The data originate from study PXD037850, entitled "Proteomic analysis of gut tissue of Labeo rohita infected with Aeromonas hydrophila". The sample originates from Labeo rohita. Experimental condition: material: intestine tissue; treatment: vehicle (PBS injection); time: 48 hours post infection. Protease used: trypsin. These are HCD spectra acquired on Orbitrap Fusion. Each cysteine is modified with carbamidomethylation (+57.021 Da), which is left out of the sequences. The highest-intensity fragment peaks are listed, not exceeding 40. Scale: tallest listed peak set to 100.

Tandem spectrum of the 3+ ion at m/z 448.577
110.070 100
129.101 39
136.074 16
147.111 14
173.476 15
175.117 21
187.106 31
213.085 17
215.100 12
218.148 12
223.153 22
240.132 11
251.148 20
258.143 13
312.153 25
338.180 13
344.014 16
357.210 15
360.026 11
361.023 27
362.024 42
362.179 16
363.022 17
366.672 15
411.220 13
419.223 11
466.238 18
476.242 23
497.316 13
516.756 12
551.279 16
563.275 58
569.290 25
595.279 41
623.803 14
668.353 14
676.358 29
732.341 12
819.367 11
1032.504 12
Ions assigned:
147.111 y1 +K
419.223 y4 +SGQ
476.242 y5 +G
563.275 y6 +S
676.358 y7 +L
258.143 b2 +EK
569.290 b5 +PDV
668.353 b6 +V
129.101 y1-H2O
240.132 b2-H2O
551.279 b5-H2O
312.153 internal-PDV
357.210 internal-VLSG
411.220 internal-PDVV
Possible peptides:
#1 EKPDVVLSGSGQK	0.99
Mods: none
Chemical formula: C57H98N16O21
Intensity explained: 35%
Protein: Basement membrane-specific heparan sulfate proteoglycan core-like protein (ROHU_029862, A0A498LVR7)
Location: 206-218
Precursor neutral mass: 1342.709 Da
Order taken from the database: E1-K2, P3-V5, S10-Q12
Apparently also in the isolation window: HLEFSHEQYR, 3+, precursor 449.21. Ions: y1 175.117, b2 251.148, y2 338.180, y3 466.238, y4 595.279, y5 732.341, y6 819.367